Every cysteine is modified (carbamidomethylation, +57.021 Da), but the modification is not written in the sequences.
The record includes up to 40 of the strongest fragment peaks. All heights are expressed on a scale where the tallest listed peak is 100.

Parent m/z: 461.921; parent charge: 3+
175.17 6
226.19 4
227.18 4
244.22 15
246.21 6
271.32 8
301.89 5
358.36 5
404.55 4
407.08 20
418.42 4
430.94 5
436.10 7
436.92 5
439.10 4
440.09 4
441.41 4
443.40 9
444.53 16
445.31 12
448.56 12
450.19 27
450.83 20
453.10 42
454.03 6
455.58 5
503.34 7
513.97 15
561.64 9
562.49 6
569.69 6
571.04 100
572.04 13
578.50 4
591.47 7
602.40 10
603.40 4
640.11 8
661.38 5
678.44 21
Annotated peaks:
602.40	y5
407.08	y7++ +PL
513.97	y9++ +IT
453.10	b4-H2O
244.22	y2 or b2
571.04	y10++ or b10++
454.03	b4-H2O isotope
603.40	y5 isotope
Sequences that fit: {"DQNITPLTEKPK": 0.90}
PTMs: none
Measured neutral mass: 1382.741 Da
Residues whose order the peaks leave open: D1-N3, I4-T5, P6-L7, T8-K12

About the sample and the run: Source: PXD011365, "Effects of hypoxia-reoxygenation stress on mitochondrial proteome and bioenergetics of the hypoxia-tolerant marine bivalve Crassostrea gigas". The origin of the sample is Magallana gigas. Recorded for this sample: material: gill mitochondria; extract: phosphoprotein-enriched mitochondrial proteins. Proteolysis: trypsin. The fragment scans are low resolution (about ±0.5 m/z).